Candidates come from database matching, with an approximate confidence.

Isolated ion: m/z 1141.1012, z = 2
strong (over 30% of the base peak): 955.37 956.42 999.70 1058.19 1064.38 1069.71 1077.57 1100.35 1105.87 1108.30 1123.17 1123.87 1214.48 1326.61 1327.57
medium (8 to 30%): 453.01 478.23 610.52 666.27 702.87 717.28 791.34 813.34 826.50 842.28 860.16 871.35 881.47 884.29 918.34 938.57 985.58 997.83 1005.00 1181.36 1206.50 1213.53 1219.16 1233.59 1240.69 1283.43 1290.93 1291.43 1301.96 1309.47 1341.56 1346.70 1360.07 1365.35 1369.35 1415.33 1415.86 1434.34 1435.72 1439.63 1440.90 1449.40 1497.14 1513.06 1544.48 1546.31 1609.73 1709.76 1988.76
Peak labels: [(478.23, "y4"), (666.27, "y6"), (813.34, "y7"), (884.29, "y8"), (999.70, "y9"), (1100.35, "y10"), (1213.53, "y11"), (1326.61, "y12"), (1439.63, "y13"), (842.28, "b9"), (955.37, "b10"), (1181.36, "b12"), (956.42, "b10 isotope")]
Ranked matches:
* (-17.03)-QLTDSTGGVLLLTDAFSTAIFK (90%)
PTMs: cyclisation to pyroglutamate on the N-terminus
Bond coverage: 9 of 21
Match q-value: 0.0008
Order not shown by the fragments: Q1-V9, S17-T18, A19-K22

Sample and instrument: Organism(s): Saccharomyces cerevisiae. Experimental condition: material: Rad3-protein A immunoprecipitate (TFIIH) from whole-cell extract; medium: CSM minus leucine; extract: IgG pull-down, TEV elution, trypsin digest. Proteolytic enzyme: trypsin. The data come from Orbitrap Eclipse. Fragment m/z values are accurate only to about 0.5.